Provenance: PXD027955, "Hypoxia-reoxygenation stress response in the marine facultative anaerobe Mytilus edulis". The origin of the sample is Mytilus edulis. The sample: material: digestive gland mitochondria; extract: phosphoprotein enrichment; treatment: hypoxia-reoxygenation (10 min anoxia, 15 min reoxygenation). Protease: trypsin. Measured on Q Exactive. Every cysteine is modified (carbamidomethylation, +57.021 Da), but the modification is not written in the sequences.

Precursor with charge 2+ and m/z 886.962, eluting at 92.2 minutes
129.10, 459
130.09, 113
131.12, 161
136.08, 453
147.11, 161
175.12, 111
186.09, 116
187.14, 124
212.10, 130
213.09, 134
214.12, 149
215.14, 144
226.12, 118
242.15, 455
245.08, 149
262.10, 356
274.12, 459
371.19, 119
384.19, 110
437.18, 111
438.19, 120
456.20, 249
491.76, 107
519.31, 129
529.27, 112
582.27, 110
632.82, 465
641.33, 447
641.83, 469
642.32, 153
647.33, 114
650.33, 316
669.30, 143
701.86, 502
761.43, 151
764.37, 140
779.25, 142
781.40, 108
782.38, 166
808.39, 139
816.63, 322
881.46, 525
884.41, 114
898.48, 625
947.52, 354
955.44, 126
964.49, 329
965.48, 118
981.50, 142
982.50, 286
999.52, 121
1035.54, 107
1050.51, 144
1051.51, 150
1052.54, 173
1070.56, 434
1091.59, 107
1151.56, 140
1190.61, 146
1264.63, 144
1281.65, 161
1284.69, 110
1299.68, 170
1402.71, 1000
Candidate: AGLEPDDKWELASTLK
Estimated confidence: 90%
Formula: C79H125N19O27
Organism: Mytilus edulis
Observed mass: 1771.909 Da
Residues the ladder does not order: A1-L3, P5-K8, E10-L11, A12-L15
Identified fragments: 147.11: y1, 519.31: y5, 761.43: y7, 947.52: y8, 1402.71: y12, 701.86: y12^2+, 242.15: b3, 371.19: b4, 129.10: y1-H2O, 130.09: y1-NH3, 808.39: b8-H2O, 456.20: int PDDK